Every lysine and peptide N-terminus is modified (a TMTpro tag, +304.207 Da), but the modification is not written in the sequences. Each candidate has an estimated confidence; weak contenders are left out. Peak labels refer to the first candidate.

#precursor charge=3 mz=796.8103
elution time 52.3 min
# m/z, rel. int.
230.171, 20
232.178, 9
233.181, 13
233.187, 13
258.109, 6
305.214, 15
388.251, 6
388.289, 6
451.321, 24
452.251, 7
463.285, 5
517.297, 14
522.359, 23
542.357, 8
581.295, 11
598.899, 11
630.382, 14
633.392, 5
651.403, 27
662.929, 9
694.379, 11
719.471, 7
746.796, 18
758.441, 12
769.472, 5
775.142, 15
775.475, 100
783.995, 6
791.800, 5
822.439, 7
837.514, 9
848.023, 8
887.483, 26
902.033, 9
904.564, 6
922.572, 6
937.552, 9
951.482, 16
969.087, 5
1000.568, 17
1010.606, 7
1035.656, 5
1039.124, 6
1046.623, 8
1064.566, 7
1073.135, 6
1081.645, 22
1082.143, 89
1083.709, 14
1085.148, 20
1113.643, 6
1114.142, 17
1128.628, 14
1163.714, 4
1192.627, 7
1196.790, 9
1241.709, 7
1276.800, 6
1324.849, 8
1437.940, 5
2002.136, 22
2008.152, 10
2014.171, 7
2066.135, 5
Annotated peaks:
y1 +K 451.321
y2 +A 522.359
y3 +E 651.403
y4 +K 1083.709
y4++ 542.357
y5 +L 1196.790
y5++ 598.899
y6 +Q 1324.849
y6++ 662.929
y7 +I 1437.940
y7++ 719.471
y8++ +E 783.995
y9++ +Q 848.023
y10++ +L 904.564
y11++ +E 969.087
b1 +M(ox) 452.251
b2 +E 581.295
b3 +L 694.379
b4 +Q 822.439
b5 +E 951.482
b6 +I 1064.566
b7 +Q 1192.627
y3-H2O 633.392
y8-NH3++ 775.475
b2-CH4SO 517.297
b3-CH4SO 630.382
b4-CH4SO 758.441
b5-CH4SO 887.483
b6-CH4SO 1000.568
b7-CH4SO 1128.628
b8-CH4SO 1241.709
internal QE 258.109
whole tag 305.214
Peptide candidates:
- M(ox)ELQEIQLKEAK: 50%
- M(ox)EIQEIQLKEAK: 50%
Leucine and isoleucine cannot be told apart here.
Measured neutral mass: 2387.409 Da

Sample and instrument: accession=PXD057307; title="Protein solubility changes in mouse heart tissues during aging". Sampled organism(s): Mus musculus. Sample conditions: material: heart tissue; fraction: 40. The proteins underwent trypsin digestion. Fragmentation: HCD; instrument: Q Exactive HF.